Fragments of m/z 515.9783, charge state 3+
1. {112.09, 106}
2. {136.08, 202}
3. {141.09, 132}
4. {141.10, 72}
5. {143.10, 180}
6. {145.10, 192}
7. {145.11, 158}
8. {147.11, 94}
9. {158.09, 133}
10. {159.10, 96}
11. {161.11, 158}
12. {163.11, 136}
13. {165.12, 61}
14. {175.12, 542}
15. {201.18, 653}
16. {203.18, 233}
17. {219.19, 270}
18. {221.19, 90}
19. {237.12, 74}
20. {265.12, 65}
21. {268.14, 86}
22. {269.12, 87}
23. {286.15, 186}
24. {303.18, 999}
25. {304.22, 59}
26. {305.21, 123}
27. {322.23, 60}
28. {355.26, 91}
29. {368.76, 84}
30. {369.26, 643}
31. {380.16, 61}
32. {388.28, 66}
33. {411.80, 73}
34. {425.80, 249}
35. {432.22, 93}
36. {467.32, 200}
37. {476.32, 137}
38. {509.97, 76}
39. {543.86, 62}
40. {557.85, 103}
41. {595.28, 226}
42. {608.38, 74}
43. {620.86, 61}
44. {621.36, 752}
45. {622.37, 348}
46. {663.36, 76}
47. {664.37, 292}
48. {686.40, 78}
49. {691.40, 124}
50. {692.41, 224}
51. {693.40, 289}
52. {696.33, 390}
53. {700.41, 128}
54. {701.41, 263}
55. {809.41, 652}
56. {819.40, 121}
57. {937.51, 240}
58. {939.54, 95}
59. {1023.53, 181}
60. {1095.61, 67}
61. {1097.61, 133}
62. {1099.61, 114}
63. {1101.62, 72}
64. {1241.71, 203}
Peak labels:
112.09	imm. R-NH3
136.08	imm. Y
158.09	y1-NH3
175.12	y1
237.12	int(TY-CO)
265.12	int(TY)
286.15	y2-NH3
303.18	y2
305.21	cleaved tag
369.26	b1^2
425.80	b2^2
432.22	y3
467.32	b3-H2O^2
476.32	b3^2
509.97	parent-H2O^3
557.85	b4^2
595.28	y4
622.37	b5^2
686.40	b6^2
696.33	y5
809.41	y6
First choice: [iTRAQ8plex]-K[iTRAQ8plex]LTYEQR
Posterior probability: 0.99
Mods: an iTRAQ 8-plex tag on the N-terminus and an iTRAQ 8-plex tag on K1
Formula: C55[13C]14H116N18[15N]2O19
Theoretical neutral mass: 1544.9136 Da
Precursor error: -0.3 ppm
Explained intensity: 45%
Bond coverage: 6 of 6
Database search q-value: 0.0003

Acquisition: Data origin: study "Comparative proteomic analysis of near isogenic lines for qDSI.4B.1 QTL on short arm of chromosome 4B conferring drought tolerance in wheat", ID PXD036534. The sample originates from Triticum aestivum. Recorded for this sample: strain: near-isogenic line pair qDSI.4B.1-8; material: flag leaf; time: 7 days after anthesis; fraction: 8. Digestion was done with trypsin. Source instrument: Q Exactive HF.